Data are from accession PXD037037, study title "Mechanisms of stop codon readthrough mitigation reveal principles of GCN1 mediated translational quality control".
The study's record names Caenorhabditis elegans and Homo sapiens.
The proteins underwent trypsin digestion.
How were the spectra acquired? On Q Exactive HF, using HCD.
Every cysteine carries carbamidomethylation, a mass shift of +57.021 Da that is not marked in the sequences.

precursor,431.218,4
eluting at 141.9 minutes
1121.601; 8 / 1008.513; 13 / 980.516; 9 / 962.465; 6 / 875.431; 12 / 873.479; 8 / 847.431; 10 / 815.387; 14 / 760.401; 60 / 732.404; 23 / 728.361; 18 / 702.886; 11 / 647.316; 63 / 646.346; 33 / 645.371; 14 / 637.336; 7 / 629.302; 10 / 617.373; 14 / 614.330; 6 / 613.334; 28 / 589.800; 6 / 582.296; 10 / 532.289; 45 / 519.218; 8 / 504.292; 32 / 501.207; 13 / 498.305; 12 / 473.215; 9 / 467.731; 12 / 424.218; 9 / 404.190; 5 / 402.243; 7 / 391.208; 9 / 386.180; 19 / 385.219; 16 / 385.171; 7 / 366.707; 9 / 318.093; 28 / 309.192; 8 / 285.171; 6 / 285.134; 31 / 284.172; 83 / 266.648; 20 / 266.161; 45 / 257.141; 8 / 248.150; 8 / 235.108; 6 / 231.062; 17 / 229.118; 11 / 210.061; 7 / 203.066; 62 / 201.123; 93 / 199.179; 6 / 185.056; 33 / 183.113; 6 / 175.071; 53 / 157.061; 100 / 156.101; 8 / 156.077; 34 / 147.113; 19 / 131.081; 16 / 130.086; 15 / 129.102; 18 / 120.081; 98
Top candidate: SDDIIRDFIDTFHK
Estimated probability: 0.99
Mods: none | Calculated mass: 1720.8420 Da | Intensity explained: 67% | Bond coverage: 10 of 13 | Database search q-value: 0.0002 | Protein match: Putative choline-phosphate cytidylyltransferase (pcyt-1, P49583) | Measured neutral mass: 1720.843 Da | Order not fixed by the main ion series: S1-D2, R6-D7, T11-F12
Assigned peaks:
m/z 147.113: y1 +K
m/z 284.172: y2 +H
m/z 532.289: y4 +TF
m/z 266.648: y4++
m/z 647.316: y5 +D
m/z 760.401: y6 +I
m/z 589.800: y9++ +RDF
m/z 646.346: y10++ +I
m/z 702.886: y11++ +I
m/z 203.066: b2 +SD
m/z 318.093: b3 +D
m/z 815.387: b7
m/z 962.465: b8 +F
m/z 129.102: y1-H2O
m/z 130.086: y1-NH3
m/z 266.161: y2-H2O
m/z 629.302: y5-H2O
m/z 637.336: y10-H2O++
m/z 185.056: b2-H2O
m/z 473.215: b8-NH3++
m/z 175.071: a2
m/z 201.123: int. DI-CO
m/z 229.118: int. DI
m/z 231.062: int. DD
m/z 257.141: int. FH-CO
m/z 285.134: int. FH
m/z 385.219: int. IRD
m/z 386.180: int. TFH
m/z 498.305: int. DIIR
m/z 501.207: int. DTFH
m/z 120.081: F immonium